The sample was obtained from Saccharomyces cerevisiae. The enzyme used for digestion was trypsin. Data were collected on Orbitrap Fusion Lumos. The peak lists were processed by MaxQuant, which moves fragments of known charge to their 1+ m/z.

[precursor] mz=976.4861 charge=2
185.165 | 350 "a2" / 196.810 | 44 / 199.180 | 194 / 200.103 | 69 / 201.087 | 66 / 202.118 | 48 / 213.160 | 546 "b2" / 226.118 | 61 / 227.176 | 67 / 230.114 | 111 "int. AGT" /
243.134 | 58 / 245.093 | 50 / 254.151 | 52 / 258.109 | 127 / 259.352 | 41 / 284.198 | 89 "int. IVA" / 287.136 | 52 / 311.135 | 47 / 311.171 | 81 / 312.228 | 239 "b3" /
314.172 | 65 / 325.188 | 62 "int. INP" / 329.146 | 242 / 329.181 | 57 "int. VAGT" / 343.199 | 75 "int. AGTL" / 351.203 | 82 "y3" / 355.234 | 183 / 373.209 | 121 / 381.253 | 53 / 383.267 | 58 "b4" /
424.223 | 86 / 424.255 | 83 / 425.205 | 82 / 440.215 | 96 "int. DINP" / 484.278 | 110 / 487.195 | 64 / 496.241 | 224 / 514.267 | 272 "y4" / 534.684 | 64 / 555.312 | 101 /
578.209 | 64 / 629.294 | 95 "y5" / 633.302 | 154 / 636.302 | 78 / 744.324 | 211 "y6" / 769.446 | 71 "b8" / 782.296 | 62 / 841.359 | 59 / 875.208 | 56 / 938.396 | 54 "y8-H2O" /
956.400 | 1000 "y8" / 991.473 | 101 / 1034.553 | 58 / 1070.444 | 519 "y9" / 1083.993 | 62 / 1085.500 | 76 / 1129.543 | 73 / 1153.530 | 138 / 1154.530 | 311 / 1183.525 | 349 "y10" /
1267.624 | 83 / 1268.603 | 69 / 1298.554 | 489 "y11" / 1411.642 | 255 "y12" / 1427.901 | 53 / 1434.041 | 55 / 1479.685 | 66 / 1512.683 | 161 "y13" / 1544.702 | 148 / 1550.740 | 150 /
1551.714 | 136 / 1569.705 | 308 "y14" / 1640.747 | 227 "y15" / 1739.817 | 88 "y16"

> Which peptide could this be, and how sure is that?
#1 VIVAGTLDINPDDDYGFK, 0.99